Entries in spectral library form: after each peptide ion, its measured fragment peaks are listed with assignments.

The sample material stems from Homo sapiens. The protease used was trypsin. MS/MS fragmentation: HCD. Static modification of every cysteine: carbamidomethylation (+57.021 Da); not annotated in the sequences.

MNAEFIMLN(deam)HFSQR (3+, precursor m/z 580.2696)
110.071,0.08[imm. H] 120.081,0.10[imm. F] 146.093,0.03 171.150,0.06 175.120,0.10[y1] 225.098,0.07 228.134,0.03 244.075,0.03 337.673,0.39[y5 2+] 352.658,0.07
386.180,0.20[y6-H2O 2+] 386.676,0.07[y6-NH3 2+] 390.209,0.21[y3] 395.185,0.31[y6 2+] 418.179,0.07 442.720,0.08[y7-H2O 2+] 444.158,0.10 451.729,0.26[y7 2+] 454.973,0.07 456.227,0.05
463.975,0.14 464.960,0.03 473.252,0.03 474.258,0.07 496.283,0.08 517.247,0.12[y8 2+] 536.323,0.05 537.279,0.59[y4] 564.931,0.03 569.774,0.05
573.505,0.03 573.599,1.00 586.767,0.07 587.266,0.08 591.225,0.44 600.764,0.27 648.332,0.03 649.336,0.05 667.353,0.06 674.339,0.33[y5]
674.795,0.03 676.332,0.06 684.355,0.03 685.362,0.03 693.289,0.03 704.308,0.81 747.869,0.03 769.318,0.14 769.806,0.12 771.338,0.03
772.344,0.06[y6-NH3] 789.366,1.00[y6] 802.422,0.09 822.334,0.03 835.349,0.71 902.452,0.34[y7] 913.459,0.05 914.450,0.03 948.433,0.19 966.441,0.03
1012.529,0.03 1033.491,0.12[y8] 1035.482,0.03 1063.464,0.10
ID confidence: fairly high